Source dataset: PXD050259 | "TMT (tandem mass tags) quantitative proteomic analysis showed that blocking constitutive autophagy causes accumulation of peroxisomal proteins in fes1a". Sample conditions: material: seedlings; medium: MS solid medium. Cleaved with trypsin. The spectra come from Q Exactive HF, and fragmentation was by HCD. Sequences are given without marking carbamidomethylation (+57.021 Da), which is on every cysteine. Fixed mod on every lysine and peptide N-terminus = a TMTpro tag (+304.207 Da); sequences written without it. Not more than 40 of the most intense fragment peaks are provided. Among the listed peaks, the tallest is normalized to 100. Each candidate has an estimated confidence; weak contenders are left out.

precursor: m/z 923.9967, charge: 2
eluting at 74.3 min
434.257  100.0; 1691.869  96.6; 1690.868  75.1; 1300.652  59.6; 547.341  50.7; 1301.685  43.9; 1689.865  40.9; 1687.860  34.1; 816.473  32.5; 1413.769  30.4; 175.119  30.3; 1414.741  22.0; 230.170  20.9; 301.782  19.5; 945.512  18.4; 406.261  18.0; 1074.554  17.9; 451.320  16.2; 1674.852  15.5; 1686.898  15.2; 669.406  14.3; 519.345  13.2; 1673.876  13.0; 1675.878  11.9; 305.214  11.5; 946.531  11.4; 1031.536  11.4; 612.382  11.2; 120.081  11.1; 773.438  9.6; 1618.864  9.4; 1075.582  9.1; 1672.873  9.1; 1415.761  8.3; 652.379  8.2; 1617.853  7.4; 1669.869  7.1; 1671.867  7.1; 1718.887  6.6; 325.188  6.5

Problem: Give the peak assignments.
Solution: y(1) = 175.119 | y(6) = 612.382 | y(7) = 669.406 | y(8) = 816.473 | y(9) = 945.512 | y(10) = 1074.554 | y(12) = 1300.652 | b(1) = 434.257 | b(2) = 547.341 | b(4) = 773.438 | b(13) = 1672.873 | y(7)-NH3 = 652.379 | a(1) = 406.261 | a(2) = 519.345 | internal GPGI = 325.188 | Imm-F = 120.081 | intact tag = 305.214 | b(13) isotope = 1673.876

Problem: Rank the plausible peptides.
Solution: ELPEEEFGPGIGIR
Estimated confidence: 0.99

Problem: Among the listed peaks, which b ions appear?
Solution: b1, b2, b4 and b13.

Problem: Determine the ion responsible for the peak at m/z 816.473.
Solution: Peak at m/z 816.473, assigned y(8): the last 8 residues (FGPGIGIR), charge 1+.